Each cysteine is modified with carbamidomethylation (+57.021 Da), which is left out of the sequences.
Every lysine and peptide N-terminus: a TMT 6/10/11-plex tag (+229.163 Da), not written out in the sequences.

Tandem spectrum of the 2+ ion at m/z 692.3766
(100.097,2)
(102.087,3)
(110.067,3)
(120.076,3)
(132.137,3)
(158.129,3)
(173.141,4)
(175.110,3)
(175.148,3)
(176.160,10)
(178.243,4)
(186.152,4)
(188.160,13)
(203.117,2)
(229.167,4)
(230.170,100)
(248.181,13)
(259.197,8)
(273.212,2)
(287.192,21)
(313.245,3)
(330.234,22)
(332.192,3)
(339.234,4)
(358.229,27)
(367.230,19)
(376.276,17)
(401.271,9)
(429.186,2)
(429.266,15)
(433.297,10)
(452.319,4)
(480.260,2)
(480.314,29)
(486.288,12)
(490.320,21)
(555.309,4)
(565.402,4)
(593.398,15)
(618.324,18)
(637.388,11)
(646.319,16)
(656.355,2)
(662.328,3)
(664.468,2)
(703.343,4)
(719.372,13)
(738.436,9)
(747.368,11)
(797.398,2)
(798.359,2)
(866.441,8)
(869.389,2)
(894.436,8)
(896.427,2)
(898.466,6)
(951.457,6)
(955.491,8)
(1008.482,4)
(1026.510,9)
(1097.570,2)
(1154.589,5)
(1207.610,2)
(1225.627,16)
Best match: GAAGCTFGGK (confidence 99%)
Modified residues: only the fixed ones
Calculated monoisotopic mass: 1382.7382 Da
Error: +0.3 ppm
Protein: Chordin (CHRD, Q9H2X0)
Taxon: Homo sapiens
Measured neutral mass: 1382.739 Da
Residues whose order the peaks leave open: none
Peaks accounted for:
m/z 376.276: y1
m/z 433.297: y2
m/z 490.320: y3
m/z 637.388: y4
m/z 738.436: y5
m/z 898.466: y6
m/z 955.491: y7
m/z 1097.570: y9
m/z 287.192: b1
m/z 358.229: b2
m/z 429.266: b3
m/z 486.288: b4
m/z 646.319: b5
m/z 747.368: b6
m/z 894.436: b7
m/z 951.457: b8
m/z 1008.482: b9
m/z 259.197: a1
m/z 330.234: a2
m/z 401.271: a3
m/z 618.324: a5
m/z 719.372: a6
m/z 866.441: a7
m/z 230.170: cleaved tag

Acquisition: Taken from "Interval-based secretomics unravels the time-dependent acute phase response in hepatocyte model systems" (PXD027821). This sample is of Homo sapiens origin. Sample conditions: material: secretome (cell culture supernatant). Proteins were cut into peptides with trypsin. Instrument for these spectra: Q Exactive.